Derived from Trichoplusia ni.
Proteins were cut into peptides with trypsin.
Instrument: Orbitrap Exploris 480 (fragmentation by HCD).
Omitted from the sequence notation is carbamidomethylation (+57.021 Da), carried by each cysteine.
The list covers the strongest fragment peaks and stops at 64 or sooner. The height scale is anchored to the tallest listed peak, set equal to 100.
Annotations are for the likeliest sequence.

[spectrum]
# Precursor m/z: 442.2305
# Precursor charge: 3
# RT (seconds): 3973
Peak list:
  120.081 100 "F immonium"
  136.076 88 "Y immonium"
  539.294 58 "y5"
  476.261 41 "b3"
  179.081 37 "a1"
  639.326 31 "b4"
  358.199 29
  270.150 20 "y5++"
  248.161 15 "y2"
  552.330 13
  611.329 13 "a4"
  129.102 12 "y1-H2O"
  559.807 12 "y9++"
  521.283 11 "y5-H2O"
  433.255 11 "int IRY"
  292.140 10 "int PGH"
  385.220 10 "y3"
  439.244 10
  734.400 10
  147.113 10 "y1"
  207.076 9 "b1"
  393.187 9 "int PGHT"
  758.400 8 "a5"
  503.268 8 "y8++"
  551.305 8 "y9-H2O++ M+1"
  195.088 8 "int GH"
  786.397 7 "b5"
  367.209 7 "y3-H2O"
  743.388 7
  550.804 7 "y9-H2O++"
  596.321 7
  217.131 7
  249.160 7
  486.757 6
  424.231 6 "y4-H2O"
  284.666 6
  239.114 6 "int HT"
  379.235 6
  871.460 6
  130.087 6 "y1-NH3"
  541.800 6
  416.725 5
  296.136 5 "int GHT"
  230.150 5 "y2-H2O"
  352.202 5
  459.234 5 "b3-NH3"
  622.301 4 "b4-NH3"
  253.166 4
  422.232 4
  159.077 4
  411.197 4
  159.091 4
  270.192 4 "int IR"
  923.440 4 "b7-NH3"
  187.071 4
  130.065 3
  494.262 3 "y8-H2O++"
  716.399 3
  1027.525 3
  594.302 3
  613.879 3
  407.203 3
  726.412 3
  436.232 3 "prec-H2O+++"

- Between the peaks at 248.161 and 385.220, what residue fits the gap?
  The separation is 137.059, consistent with histidine (H) at residue mass 137.059.

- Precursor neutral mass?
  (m/z − 1.00728) × 3 = 1323.670 Da.

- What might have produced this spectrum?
  [Carbamyl]-YIRYFPGHTK (prob. 90%)

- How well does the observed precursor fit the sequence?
  The mass error is -2.1 ppm, as the calculated m/z is 442.2314.